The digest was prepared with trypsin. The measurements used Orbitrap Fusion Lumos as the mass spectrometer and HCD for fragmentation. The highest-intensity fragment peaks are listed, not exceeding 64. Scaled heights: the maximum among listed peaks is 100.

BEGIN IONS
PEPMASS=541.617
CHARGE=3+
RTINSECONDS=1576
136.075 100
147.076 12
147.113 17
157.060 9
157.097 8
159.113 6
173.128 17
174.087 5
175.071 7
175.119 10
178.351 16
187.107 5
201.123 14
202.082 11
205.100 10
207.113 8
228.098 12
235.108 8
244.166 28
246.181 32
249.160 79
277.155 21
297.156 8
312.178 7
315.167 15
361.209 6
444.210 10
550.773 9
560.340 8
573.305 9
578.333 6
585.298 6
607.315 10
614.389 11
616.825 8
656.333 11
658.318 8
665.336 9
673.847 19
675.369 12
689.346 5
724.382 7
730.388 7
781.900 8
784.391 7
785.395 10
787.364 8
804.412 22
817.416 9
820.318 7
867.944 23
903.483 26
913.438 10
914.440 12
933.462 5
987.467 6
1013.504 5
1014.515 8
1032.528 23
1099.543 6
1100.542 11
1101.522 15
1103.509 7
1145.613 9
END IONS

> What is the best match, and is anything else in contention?
1. YLNSLEVEDAKDVK (prob. 0.90)

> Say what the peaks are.
136.08: Y immonium
147.11: y1
173.13: int SL-CO
174.09: int NS-CO
201.12: int SL
202.08: int NS
246.18: y2
249.16: a2
277.16: b2
297.16: int LNS-H2O
315.17: int LNS
361.21: y3
444.21: int NSLE
560.34: y5
573.31: y10(2+)
616.83: y11(2+)
665.34: y12-NH3(2+)
673.85: y12(2+)
675.37: y6
730.39: y13(2+)
804.41: y7
903.48: y8
1014.52: y9-H2O
1032.53: y9
1145.61: y10
Looks chimeric with: SSAYLSVEQAC(cam)IHR (3+), giving b2 175.07, y1 175.12, y2 312.18, y4 585.30, y5 656.33, y6 784.39, y7 913.44